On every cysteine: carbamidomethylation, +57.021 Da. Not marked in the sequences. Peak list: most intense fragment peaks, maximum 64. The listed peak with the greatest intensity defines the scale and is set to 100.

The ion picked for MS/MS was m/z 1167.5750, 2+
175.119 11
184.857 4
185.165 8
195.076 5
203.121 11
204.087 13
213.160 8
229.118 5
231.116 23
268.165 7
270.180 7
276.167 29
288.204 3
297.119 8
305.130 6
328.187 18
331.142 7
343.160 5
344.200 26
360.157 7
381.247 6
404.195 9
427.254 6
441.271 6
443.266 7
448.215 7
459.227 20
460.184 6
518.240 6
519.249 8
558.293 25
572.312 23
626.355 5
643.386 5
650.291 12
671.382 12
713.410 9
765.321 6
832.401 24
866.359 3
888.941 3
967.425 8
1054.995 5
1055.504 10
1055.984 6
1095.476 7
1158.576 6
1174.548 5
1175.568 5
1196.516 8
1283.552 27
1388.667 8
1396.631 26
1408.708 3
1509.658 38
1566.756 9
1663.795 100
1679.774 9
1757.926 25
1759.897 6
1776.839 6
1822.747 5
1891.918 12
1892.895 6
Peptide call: MVLVDLPGIISTQTTDMAGDTR (prob. 0.90)
Modifications: none; Elemental formula: C98H168N26O35S2; Intensity explained: 63%; Protein match: Dynamin-like GTPase OPA1, mitochondrial (PSYICH_LOCUS5779, A0A9P0GBF7); Order not fixed by the main ion series: M1-V2, G8-I9, G19-D20
Ion assignments:
- 175.119: y1
- 185.165: internal VL-28
- 203.121: a2
- 213.160: internal VL
- 229.118: internal DL
- 231.116: b2
- 268.165: internal LPG
- 276.167: y2
- 328.187: internal LVD
- 344.200: b3
- 381.247: internal LPGI
- 427.254: internal VLVD
- 441.271: internal LVDL
- 443.266: b4
- 448.215: y4
- 519.249: y5
- 558.293: b5
- 643.386: a6
- 650.291: y6
- 671.382: b6
- 765.321: y7
- 832.401: y16^2
- 866.359: y8
- 888.941: y17^2
- 967.425: y9
- 1095.476: y10
- 1158.576: parent-18^2
- 1196.516: y11
- 1283.552: y12
- 1396.631: y13
- 1566.756: y15
- 1663.795: y16
- 1891.918: y18

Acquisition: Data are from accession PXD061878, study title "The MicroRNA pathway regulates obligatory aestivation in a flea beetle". Organism: Psylliodes chrysocephalus. Sample conditions: material: whole body, adult females (pool of 4). Digestion protease: trypsin. Instrument: Q Exactive, HCD.